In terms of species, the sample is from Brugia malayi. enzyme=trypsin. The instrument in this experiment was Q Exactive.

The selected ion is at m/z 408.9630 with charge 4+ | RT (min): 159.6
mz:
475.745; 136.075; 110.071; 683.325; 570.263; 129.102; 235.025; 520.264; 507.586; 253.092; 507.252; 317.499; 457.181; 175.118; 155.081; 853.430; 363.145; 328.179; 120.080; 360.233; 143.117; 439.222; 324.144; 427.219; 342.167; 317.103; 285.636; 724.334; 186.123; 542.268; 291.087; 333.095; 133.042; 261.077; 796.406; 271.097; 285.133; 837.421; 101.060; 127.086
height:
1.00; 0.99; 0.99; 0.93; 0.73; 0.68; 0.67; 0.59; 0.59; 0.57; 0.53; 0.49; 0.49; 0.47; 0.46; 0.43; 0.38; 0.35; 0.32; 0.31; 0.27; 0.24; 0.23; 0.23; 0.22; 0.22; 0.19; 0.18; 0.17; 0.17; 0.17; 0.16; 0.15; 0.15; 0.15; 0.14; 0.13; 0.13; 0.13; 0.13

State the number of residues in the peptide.
Number of residues: 14.

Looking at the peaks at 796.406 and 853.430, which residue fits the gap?
The step is 57.024; glycine (G) has residue mass 57.021 and matches it.

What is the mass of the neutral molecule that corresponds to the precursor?
That works out to 1631.823 Da: (m/z − 1.00728) × 4.

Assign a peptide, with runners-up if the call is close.
IGFHDIPGIYC(cam)GKR 99%

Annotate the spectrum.
* 175.118 = y1
* 360.233 = y3
* 520.264 = y4
* 683.325 = y5
* 342.167 = y5^2
* 796.406 = y6
* 853.430 = y7
* 427.219 = y7^2
* 475.745 = y8^2
* 317.499 = y8^3
* 439.222 = y11^3
* 507.252 = y13^3
* 570.263 = b5
* 285.636 = b5^2
* 837.421 = b8
* 143.117 = a2
* 542.268 = a5
* 127.086 = int(PG-28)
* 155.081 = int(PG)
* 186.123 = int(GK)
* 253.092 = int(HD)
* 285.133 = int(FH)
* 457.181 = int(GFHD)
* 110.071 = imm H
* 120.080 = imm F
* 133.042 = imm C(cam)
* 136.075 = imm Y
* 507.586 = y13^3 13C

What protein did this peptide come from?
Papain family cysteine protease containing protein (A0A8L7T363), residues 23 to 36; the same sequence is also encoded elsewhere (other genes: 3).

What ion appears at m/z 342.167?
The peak at m/z 342.167 is the ion y5^2, which here means the last 5 residues (YCGKR), charge 2+.